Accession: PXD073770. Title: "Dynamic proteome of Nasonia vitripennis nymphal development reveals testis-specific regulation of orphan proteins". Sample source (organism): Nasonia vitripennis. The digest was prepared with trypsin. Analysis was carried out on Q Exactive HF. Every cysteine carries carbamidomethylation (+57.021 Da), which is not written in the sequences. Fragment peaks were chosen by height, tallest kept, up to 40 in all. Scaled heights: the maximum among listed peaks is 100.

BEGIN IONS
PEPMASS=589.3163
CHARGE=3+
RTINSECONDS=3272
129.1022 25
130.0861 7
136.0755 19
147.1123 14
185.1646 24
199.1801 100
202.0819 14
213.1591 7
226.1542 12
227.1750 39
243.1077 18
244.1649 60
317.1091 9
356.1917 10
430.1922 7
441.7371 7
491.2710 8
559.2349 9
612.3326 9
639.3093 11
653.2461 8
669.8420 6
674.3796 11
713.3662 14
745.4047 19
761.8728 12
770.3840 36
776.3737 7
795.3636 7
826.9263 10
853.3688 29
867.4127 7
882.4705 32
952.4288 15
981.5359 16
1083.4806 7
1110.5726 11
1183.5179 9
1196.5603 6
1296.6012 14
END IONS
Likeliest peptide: LLNSDLEVHATSELPK (confidence 99%)
Modifications: none
Elemental formula: C77H128N20O27
Calculated monoisotopic mass: 1764.9258 Da
Error: +0.7 ppm
Share of listed intensity explained: 68%
Bonds covered: 11 of 15
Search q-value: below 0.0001
Source protein: Uncharacterized protein (A0A7M7PWV4)
Protein positions: 281-296
Labelled peaks:
  129.1022 y1-H2O
  130.0861 y1-NH3
  147.1123 y1
  199.1801 a2
  202.0819 internal NS
  226.1542 y2-H2O
  227.1750 b2
  244.1649 y2
  317.1091 internal NSD
  430.1922 internal LNSD
  441.7371 y8^2+
  491.2710 y9^2+
  612.3326 y11^2+
  669.8420 y12^2+
  713.3662 y13^2+
  745.4047 y7
  761.8728 y14-NH3^2+
  770.3840 y14^2+
  826.9263 y15^2+
  882.4705 y8
  981.5359 y9
  1110.5726 y10